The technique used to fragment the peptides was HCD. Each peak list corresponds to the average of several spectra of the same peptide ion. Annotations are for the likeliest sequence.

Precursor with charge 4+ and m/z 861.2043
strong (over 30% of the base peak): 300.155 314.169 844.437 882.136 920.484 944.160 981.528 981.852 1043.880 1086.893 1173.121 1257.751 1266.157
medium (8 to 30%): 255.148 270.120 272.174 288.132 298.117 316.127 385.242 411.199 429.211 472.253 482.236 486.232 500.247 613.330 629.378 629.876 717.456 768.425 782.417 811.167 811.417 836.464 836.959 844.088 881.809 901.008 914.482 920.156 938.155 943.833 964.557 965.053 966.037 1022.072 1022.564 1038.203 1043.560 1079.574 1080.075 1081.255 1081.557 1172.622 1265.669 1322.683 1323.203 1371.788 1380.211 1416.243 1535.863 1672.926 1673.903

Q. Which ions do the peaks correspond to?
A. {"y6+": 717.46, "y11+": 1257.75, "y11++": 629.38, "y12+": 1371.79, "y14++": 836.46, "y16++": 964.56, "y17++": 1022.07, "y18++": 1079.57, "y19++": 1172.62, "y20++": 1265.67, "y20+++": 844.09, "y21+++": 881.81, "y22+++": 920.16, "y23+++": 943.83, "y24+++": 981.53, "y25+++": 1043.56, "b3+": 314.17, "b4+": 500.25, "b5+": 613.33, "y5-H2O++": 272.17, "b4-H2O+": 482.24, "a4+": 472.25, "internal LAD": 300.16, "internal LEW-H2O": 411.20, "internal LEW": 429.21, "internal WLAD": 486.23, "y11++ isotope": 629.88, "y14++ isotope": 836.96, "y20+++ isotope": 844.44, "y21+++ isotope": 882.14, "y22+++ isotope": 920.48, "y24+++ isotope": 981.85, "y17++ isotope": 1022.56, "y18++ isotope": 1080.08, "y19++ isotope": 1173.12, "y20++ isotope": 1266.16}

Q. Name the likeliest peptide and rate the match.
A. ALEWLADIWWDDKKHYNPSLKDRLTISK, probability 99%

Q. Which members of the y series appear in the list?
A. y6, y11, y12, y14, y16, y17, y18, y19, y20, y21, y22, y23, y24 and y25.

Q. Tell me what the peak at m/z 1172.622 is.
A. What appears at m/z 1172.622 is y19++, namely the last 19 residues (WDDKKHYNPSLKDRLTISK), charge 2+.